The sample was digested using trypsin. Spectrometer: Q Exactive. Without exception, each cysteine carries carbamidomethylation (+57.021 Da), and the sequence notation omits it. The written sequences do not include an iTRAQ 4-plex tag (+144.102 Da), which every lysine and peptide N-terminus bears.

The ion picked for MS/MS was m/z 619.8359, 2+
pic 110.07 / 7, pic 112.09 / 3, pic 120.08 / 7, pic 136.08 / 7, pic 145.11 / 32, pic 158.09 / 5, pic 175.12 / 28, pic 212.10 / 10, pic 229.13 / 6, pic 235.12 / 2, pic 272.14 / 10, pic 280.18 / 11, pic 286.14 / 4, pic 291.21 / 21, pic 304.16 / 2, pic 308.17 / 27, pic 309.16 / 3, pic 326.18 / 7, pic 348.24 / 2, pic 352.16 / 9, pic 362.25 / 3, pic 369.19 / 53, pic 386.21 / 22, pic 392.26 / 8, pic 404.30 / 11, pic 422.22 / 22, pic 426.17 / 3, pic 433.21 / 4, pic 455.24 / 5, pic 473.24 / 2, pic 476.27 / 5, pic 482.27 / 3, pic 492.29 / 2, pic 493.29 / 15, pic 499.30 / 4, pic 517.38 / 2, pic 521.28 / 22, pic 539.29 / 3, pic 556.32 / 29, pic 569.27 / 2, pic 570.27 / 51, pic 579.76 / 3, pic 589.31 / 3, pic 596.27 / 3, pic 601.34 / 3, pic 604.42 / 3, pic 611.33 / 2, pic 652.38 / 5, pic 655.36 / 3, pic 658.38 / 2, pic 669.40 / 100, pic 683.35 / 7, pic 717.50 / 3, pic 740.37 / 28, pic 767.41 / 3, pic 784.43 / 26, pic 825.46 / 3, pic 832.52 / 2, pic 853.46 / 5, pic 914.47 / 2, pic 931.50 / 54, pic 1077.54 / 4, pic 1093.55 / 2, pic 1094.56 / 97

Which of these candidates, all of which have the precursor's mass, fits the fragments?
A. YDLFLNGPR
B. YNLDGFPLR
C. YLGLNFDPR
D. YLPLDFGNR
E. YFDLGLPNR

Option E: YFDLGLPNR. Matched b and y ions: 5 for A, 4 for B, 3 for C, 3 for D and 13 for E.

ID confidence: 99%
Peaks accounted for:
112.09	R-NH3 immonium
120.08	F immonium
136.08	Y immonium
145.11	tag ion
158.09	y1-NH3+
175.12	y1+
212.10	internal PN
272.14	y2-NH3+
280.18	a1+
286.14	internal DLG
308.17	b1+
369.19	y3-NH3+
386.21	y3+
433.21	internal FDLG
455.24	b2+
482.27	y4-NH3+
499.30	y4+
539.29	y5-NH3+
556.32	y5+
570.27	b3+
652.38	y6-NH3+
655.36	a4+
669.40	y6+
683.35	b4+
740.37	b5+
767.41	y7-NH3+
784.43	y7+
825.46	a6+
853.46	b6+
914.47	y8-NH3+
931.50	y8+